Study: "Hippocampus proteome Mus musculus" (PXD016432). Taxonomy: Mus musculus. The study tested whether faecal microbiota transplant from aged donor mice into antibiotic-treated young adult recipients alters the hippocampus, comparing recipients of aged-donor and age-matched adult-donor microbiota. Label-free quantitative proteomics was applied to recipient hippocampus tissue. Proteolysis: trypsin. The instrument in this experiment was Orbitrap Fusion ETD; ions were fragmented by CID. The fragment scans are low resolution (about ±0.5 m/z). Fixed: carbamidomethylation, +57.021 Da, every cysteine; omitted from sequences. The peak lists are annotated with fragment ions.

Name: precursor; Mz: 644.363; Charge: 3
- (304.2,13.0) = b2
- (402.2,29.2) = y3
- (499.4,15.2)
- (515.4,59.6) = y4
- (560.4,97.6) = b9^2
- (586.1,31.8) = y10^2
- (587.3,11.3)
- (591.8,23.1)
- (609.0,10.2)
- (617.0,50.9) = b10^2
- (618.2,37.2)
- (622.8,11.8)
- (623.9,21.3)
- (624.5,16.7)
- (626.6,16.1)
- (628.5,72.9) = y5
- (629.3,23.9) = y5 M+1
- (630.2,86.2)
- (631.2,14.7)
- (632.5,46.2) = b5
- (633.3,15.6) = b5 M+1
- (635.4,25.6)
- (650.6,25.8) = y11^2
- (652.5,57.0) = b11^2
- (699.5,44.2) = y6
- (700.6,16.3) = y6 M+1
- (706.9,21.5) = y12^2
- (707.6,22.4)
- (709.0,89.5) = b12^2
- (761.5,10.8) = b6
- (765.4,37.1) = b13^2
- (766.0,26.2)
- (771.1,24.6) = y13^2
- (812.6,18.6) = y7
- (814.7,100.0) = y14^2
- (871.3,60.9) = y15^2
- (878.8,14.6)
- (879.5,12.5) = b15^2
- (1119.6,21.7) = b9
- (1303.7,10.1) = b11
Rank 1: [Carbamyl]-FLSQIESDRLALLQVR (85%)
PTMs: carbamylation on the N-terminus
Elemental formula: C85H143N25O26
Calculated mass: 1930.0636 Da
Share of listed intensity explained: 74%
Backbone bonds with an ion: 12 of 15
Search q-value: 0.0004
Precursor neutral mass: 1930.067 Da
Order taken from the database: S7-R9, Q14-V15